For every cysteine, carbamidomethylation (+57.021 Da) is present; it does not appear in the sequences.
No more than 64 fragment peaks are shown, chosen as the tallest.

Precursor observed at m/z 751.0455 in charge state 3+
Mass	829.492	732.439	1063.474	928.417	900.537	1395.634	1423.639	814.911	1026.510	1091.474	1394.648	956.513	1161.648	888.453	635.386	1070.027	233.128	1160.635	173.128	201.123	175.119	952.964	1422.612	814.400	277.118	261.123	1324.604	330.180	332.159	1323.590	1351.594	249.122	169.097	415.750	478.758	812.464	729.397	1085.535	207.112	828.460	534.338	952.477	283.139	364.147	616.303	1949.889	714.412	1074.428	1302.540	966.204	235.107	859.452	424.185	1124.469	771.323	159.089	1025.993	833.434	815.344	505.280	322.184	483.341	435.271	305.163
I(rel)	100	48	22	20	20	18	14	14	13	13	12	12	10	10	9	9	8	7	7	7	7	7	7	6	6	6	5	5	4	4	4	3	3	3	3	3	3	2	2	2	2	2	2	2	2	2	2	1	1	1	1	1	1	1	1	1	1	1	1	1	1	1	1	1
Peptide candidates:
1) LSFEFPANYPYAPPTVLFR + a sodium ion in place of a proton (+21.982 Da) (site open), probability 0.90
Measured neutral mass: 2250.115 Da
Annotated peaks: 175.119 y1 +R; 322.184 y2 +F; 435.271 y3 +L; 534.338 y4 +V; 635.386 y5 +T; 732.439 y6 +P; 829.492 y7 +P; 900.537 y8 +A; 1160.635 y10 +PY; 952.477 y16++; 1025.993 y17++ +F; 201.123 b2 +LS; 928.417 b8; 1091.474 b9 +Y; 1351.594 b11 +PY; 1422.612 b12 +A; 305.163 y2-NH3; 812.464 y7-NH3; 330.180 b3-H2O; 173.128 a2; 169.097 internal PA; 207.112 internal SF-CO; 233.128 internal YP-CO; 235.107 internal SF; 261.123 internal YP; 283.139 internal PAN; 332.159 internal PYA; 424.185 internal YPY; 1161.648 y10 13C

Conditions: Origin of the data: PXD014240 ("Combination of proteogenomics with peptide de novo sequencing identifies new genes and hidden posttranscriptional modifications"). Sampled organism(s): Sordaria macrospora. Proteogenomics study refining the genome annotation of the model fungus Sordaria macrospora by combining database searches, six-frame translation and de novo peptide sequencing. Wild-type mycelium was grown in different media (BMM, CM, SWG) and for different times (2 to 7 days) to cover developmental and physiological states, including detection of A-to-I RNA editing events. Sample details: strain: R19027 (wild type); genotype: wild type; genome: PRJNA391581; material: mycelium; time: 7 days; medium: BMM liquid medium; method: trypsin digestion, pH 8. enzyme=trypsin.